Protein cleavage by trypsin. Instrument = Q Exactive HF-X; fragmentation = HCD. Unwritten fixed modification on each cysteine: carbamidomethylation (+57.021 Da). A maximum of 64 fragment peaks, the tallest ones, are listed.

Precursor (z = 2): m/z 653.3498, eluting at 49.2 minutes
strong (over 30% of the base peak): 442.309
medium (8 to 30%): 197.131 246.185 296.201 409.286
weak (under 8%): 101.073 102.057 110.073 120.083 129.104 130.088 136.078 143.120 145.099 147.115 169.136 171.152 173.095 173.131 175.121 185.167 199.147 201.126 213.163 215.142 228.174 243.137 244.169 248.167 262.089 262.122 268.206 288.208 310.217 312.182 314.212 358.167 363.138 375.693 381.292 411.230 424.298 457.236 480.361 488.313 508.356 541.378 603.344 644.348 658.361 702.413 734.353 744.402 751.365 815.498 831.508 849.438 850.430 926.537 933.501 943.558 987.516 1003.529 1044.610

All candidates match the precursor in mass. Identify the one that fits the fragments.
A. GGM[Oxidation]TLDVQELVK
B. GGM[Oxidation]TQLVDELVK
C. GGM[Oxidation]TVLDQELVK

GGM[Oxidation]TQLVDELVK (B).

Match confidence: 99%
Fragment matches: 101.073 immonium Q | 102.057 immonium E | 129.104 y1-H2O | 130.088 y1-NH3 | 147.115 y1 | 228.174 y2-H2O | 246.185 y2 | 262.089 b3 | 363.138 b4 | 488.313 y4 | 603.344 y5 | 644.348 prec-H2O 2+ | 702.413 y6 | 815.498 y7 | 926.537 y8-NH3 | 943.558 y8 | 1044.610 y9